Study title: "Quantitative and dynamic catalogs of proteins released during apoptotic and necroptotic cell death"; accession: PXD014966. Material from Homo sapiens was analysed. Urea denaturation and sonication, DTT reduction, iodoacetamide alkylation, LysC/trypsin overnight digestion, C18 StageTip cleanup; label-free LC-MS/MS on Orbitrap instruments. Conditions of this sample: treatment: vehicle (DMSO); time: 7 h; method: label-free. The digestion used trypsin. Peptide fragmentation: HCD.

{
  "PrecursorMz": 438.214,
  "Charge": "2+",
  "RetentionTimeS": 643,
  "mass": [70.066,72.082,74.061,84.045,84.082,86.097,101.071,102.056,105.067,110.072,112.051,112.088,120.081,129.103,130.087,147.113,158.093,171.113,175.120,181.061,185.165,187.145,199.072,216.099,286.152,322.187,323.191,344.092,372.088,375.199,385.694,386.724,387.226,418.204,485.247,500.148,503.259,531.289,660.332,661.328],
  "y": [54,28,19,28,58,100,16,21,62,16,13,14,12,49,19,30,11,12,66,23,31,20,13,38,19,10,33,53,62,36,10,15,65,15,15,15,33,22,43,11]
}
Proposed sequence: SQELNER
Est. probability: 95%
Formula: C34H58N12O15
Explained intensity: 34%
From protein: Low affinity immunoglobulin epsilon Fc receptor (FCER2, P06734)
Residues: 125-131
Species: Homo sapiens
Residues whose order the peaks leave open: S1-Q2, N5-E6
Peak identities: 84.045 [immonium E-H2O], 86.097 [immonium L/I], 101.071 [immonium Q], 102.056 [immonium E], 112.088 [immonium R-NH3], 158.093 [y1-NH3], 175.120 [y1], 199.072 [b2-NH3], 216.099 [b2], 286.152 [y2-H2O], 385.694 [y6-H2O++], 418.204 [y3], 531.289 [y4], 660.332 [y5]